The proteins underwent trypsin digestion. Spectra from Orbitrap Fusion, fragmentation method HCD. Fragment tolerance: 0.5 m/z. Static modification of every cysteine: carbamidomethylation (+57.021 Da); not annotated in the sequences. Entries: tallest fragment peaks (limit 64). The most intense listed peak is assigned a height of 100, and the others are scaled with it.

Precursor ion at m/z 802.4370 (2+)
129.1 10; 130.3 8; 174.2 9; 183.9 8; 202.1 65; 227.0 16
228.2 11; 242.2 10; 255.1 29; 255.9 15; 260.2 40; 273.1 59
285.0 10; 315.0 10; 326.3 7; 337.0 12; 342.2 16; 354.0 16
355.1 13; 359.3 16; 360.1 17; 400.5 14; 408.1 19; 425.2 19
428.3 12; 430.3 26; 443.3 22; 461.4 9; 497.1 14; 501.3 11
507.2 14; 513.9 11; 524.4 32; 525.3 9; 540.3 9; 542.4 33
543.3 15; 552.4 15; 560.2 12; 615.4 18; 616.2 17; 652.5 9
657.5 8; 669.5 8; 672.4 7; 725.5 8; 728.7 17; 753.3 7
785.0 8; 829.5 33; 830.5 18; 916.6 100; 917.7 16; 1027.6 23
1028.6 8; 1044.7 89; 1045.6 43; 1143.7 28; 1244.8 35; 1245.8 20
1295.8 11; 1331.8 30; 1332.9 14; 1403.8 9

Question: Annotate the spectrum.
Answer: 129.1: y1-H2O; 174.2: a2; 202.1: b2; 242.2: y2-H2O; 255.1: b3-H2O; 260.2: y2; 273.1: b3; 342.2: b4-H2O; 359.3: y3; 360.1: b4; 430.3: y4; 461.4: b5; 501.3: y5; 542.4: b6-H2O; 560.2: b6; 615.4: y6; 829.5: y8; 830.5: y8 13C; 916.6: y9; 917.7: y9 13C; 1027.6: y10-NH3; 1028.6: y10-NH3 13C; 1044.7: y10; 1045.6: y10 13C; 1143.7: y11; 1244.8: y12; 1245.8: y12 13C; 1331.8: y13; 1332.9: y13 13C

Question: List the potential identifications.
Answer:
* NSASTVQSTLNAAVLK | 0.99

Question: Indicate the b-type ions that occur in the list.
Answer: b2, b3, b4, b5 and b6.

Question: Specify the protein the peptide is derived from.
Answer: Phasin (KEC54_12575, A0AAX3WLM2), residues 43 to 58.

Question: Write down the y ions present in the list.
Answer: y2, y3, y4, y5, y6, y8, y9, y10, y11, y12 and y13.